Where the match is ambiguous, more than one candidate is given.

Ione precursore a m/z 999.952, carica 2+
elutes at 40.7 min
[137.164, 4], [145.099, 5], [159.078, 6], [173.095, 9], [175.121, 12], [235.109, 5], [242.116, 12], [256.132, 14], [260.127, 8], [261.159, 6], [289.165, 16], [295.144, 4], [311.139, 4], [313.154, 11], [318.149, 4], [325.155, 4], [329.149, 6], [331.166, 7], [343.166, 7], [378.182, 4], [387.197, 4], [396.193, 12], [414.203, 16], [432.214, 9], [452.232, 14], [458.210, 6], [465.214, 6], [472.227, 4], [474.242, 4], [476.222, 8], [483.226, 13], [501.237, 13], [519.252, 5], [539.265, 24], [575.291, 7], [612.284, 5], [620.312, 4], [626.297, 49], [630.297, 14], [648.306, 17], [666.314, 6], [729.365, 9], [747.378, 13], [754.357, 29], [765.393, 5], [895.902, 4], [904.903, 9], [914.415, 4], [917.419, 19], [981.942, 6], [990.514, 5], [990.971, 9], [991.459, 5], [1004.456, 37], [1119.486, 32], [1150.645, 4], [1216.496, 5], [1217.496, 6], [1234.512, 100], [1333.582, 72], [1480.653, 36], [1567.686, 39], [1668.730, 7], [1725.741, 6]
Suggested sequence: ATTGTSFVDDSYQSSYNR (almost certain, 99%)
PTMs: none | Molecular formula: C84H123N23O34 | Intensity explained: 79% | Measured neutral mass: 1997.889 Da | Residues whose order the peaks leave open: A1-T2, T3-G4
Fragment assignments:
[137.164, 4] = ?, [145.099, 5] = a2, [159.078, 6] = int. TG, [173.095, 9] = b2, [175.121, 12] = y1, [235.109, 5] = int. SF, [242.116, 12] = int. TTG-H2O, [256.132, 14] = b3-H2O, [260.127, 8] = int. TTG, [261.159, 6] = ?, [289.165, 16] = y2, [295.144, 4] = ?, [311.139, 4] = ?, [313.154, 11] = b4-H2O, [318.149, 4] = ?, [325.155, 4] = ?, [329.149, 6] = ?, [331.166, 7] = b4, [343.166, 7] = ?, [378.182, 4] = ?, [387.197, 4] = ?, [396.193, 12] = ?, [414.203, 16] = b5-H2O, [432.214, 9] = b5, [452.232, 14] = y3, [458.210, 6] = ?, [465.214, 6] = ?, [472.227, 4] = ?, [474.242, 4] = ?, [476.222, 8] = ?, [483.226, 13] = ?, [501.237, 13] = b6-H2O, [519.252, 5] = b6, [539.265, 24] = y4, [575.291, 7] = ?, [612.284, 5] = ?, [620.312, 4] = ?, [626.297, 49] = y5, [630.297, 14] = ?, [648.306, 17] = b7-H2O, [666.314, 6] = b7, [729.365, 9] = ?, [747.378, 13] = b8-H2O, [754.357, 29] = y6, [765.393, 5] = b8, [895.902, 4] = ?, [904.903, 9] = y16-H2O²⁺, [914.415, 4] = ?, [917.419, 19] = y7, [981.942, 6] = ?, [990.514, 5] = ?, [990.971, 9] = ?, [991.459, 5] = ?, [1004.456, 37] = y8, [1119.486, 32] = y9, [1150.645, 4] = ?, [1216.496, 5] = y10-H2O, [1217.496, 6] = y10-NH3, [1234.512, 100] = y10, [1333.582, 72] = y11, [1480.653, 36] = y12, [1567.686, 39] = y13, [1668.730, 7] = y14, [1725.741, 6] = ?

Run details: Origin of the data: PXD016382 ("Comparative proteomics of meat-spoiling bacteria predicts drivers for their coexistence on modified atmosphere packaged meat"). Digestion: trypsin. Instrument used: Q Exactive HF-X. Fragmentation used: HCD.